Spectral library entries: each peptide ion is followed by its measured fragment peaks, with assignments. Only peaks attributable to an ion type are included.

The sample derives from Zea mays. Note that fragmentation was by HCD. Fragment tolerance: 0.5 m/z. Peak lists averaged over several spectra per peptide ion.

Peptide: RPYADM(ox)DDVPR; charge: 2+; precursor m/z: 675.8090
{136.05, 34} = immonium Y
{157.09, 20} = y(1)-H2O
{175.12, 43} = y(1)
{255.15, 25} = y(2)-NH3
{272.27, 22} = y(2)
{371.24, 100} = y(3)
{372.19, 19} = y(3)+i
{486.31, 44} = y(4)
{487.38, 9} = y(4)+i
{586.38, 9} = b(5)-NH3
{603.35, 36} = b(5)
{604.36, 10} = b(5)+i
{667.02, 49} = precursor-H2O²⁺
{748.38, 12} = y(6)
{865.39, 13} = b(7)
{916.43, 65} = y(8)-H2O
{980.45, 34} = b(8)
{981.47, 11} = b(8)+i
{1194.58, 8} = y(10)
Estimated confidence: confident

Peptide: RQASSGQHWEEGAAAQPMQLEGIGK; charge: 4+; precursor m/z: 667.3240
{129.10, 10} = a(1) or y(1)-H2O
{147.09, 8} = y(1)
{159.09, 20} = immonium W
{187.02, 12} = y(2)-NH3
{204.16, 8} = y(2)
{357.26, 8} = y(4)-NH3
{374.29, 7} = y(4)
{426.97, 11} = b(8)²⁺
{486.72, 15} = y(9)²⁺
{503.35, 7} = y(5)
{519.86, 11} = b(9)²⁺
{584.47, 28} = b(10)²⁺
{599.38, 7} = y(6)-NH3
{616.39, 12} = y(6)
{677.52, 59} = b(12)²⁺
{703.98, 12} = b(13)-H2O²⁺
{713.07, 100} = b(13)²⁺
{715.38, 11} = b(7)
{727.45, 11} = y(7)-NH3
{739.55, 9} = b(14)-H2O²⁺
{744.46, 13} = y(7)
{748.54, 73} = b(14)²⁺
{784.03, 21} = b(15)²⁺
{848.18, 17} = b(16)²⁺
{852.49, 11} = b(8)
{875.46, 9} = y(8)
{876.49, 6} = y(8)+i
{972.59, 45} = y(9)
{973.57, 18} = y(9)+i
Estimated confidence: confident

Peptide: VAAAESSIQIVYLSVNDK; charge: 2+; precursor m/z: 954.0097
{376.29, 66} = y(3)
{562.34, 100} = y(5)
{563.42, 36} = y(5)+i
{675.47, 59} = y(6)
{838.51, 100} = y(7)
{839.52, 52} = y(7)+i
{937.56, 76} = y(8)
{938.66, 39} = y(8)+i
{1050.66, 50} = y(9)
{1051.69, 43} = y(9)+i
{1178.71, 76} = y(10)
{1179.74, 36} = y(10)+i
{1378.80, 43} = y(12)
{1465.91, 48} = y(13)
{1466.91, 39} = y(13)+i
Estimated confidence: confident